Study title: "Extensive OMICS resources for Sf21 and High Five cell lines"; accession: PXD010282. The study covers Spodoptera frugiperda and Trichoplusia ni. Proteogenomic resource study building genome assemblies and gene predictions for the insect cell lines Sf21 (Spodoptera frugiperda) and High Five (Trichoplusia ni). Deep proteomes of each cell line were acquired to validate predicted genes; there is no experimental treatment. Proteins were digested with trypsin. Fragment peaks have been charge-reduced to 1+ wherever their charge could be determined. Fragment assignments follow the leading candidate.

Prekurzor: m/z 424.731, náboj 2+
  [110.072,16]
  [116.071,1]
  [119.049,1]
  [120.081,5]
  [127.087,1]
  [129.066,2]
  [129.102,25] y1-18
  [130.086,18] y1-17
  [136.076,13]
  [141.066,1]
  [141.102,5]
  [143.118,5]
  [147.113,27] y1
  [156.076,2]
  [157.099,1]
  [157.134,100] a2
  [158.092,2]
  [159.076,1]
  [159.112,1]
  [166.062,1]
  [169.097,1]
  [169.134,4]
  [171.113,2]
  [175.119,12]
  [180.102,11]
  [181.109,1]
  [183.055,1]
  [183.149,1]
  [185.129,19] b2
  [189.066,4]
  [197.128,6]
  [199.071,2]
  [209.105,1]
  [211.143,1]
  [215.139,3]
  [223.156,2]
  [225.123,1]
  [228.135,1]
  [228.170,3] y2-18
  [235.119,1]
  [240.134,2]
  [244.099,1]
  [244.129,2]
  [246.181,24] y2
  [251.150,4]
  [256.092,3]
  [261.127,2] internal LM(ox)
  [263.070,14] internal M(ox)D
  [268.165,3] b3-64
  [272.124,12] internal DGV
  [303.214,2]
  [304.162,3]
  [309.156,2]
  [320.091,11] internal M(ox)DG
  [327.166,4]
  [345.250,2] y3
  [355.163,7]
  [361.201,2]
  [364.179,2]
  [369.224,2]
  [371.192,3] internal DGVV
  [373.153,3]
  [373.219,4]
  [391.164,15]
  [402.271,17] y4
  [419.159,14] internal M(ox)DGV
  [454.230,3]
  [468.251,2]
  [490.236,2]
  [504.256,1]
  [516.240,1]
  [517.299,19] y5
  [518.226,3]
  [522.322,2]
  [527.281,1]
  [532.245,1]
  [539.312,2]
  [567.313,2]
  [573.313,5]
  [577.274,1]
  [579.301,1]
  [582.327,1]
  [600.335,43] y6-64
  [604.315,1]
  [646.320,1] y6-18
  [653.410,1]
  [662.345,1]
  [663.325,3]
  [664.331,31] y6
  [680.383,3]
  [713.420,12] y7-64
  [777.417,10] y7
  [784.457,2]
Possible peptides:
1. ALM(ox)DGVVK: 99%
Chemical formula: C36H65N9O12S | Share of listed intensity explained: 66% | Backbone bonds with an ion: 7 of 7 | Observed mass: 847.447 Da | Order not fixed by the main ion series: none